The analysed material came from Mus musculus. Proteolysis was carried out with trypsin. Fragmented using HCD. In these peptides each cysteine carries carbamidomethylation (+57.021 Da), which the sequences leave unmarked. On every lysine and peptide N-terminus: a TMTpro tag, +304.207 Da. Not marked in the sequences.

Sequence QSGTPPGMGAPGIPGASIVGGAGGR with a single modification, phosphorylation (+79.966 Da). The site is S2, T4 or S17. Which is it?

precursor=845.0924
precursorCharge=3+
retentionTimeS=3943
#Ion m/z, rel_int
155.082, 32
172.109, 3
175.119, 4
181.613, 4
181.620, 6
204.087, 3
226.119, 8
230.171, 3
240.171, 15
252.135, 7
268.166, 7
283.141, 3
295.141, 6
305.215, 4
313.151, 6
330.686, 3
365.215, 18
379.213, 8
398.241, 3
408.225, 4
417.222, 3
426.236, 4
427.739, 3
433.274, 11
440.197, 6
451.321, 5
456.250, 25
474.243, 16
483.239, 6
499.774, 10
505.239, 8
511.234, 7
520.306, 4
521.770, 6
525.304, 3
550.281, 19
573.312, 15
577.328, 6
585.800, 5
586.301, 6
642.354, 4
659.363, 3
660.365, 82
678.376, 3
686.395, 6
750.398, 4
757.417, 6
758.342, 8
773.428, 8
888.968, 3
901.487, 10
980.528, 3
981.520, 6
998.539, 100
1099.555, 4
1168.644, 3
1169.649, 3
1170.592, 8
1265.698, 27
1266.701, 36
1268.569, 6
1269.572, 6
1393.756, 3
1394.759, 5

The modification sits at T4, so the peptide is QSGT(+79.97)PPGMGAPGIPGASIVGGAGGR. Checked against b2 at 520.306 and b3 at 577.328: T4 fits, no fit for S2. The assignment to T4 agrees with y11 at 901.487, y12 at 998.539 and y15 at 1265.698, while the assignment to S17 does not.

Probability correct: 99%
Assignments: {"175.12": "y1", "417.22": "y5", "474.24": "y6", "573.31": "y7", "686.40": "y8", "773.43": "y9", "901.49": "y11", "998.54": "y12", "499.77": "y12++", "1168.64": "y14", "1265.70": "y15", "1393.76": "y17", "433.27": "b1", "520.31": "b2", "577.33": "b3", "758.34": "b4", "1268.57": "b10", "980.53": "y12-H2O", "981.52": "y12-NH3", "660.37": "b4-H3PO4", "757.42": "b5-H3PO4", "1099.56": "b9-H3PO4", "1170.59": "b10-H3PO4", "155.08": "internal PG", "226.12": "internal GAP", "252.14": "internal PPG", "268.17": "internal PGI", "283.14": "internal GAPG", "313.15": "internal PGAS", "426.24": "internal PGASI", "440.20": "internal PPGMG", "511.23": "internal PPGMGA", "525.30": "internal PGASIV", "305.22": "cleaved tag", "1169.65": "y14 iso1", "1266.70": "y15 iso1", "1269.57": "b10 iso1"}